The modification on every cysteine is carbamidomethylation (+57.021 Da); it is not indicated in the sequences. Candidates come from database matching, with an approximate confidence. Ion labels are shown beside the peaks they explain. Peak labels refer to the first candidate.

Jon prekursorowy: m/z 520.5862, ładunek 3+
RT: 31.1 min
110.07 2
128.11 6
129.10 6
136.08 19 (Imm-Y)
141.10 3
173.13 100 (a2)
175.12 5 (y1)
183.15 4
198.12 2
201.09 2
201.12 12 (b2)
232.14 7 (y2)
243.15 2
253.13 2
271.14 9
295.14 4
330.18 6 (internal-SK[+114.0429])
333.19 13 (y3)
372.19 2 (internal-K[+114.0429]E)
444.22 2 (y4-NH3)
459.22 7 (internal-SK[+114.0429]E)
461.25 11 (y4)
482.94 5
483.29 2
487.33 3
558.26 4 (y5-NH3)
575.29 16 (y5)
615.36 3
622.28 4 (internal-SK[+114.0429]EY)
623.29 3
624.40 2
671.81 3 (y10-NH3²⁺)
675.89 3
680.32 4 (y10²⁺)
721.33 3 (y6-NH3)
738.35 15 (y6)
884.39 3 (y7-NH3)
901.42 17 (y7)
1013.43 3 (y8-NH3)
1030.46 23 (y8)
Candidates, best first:
  SISK[+114.0429]EYYNQTGR (0.99)
Modified residues: a diglycine remnant of ubiquitin on K4
Formula: C66H102N20O24
Precursor mass error: -0.5 ppm
Matched intensity: 81%
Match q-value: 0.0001
Protein: Actin-related protein 10 (Actr10, Q9QZB7)
Position in protein: 372-383
Order taken from the database: S1-I2, S3-K4

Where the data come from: organism=Mus musculus. Sample conditions: material: macrophages; treatment: lipopolysaccharide; extract: K-ε-GG ubiquitin remnant peptide enrichment. The peptides result from digestion with trypsin. Mass spectrometer Q Exactive, fragmentation HCD.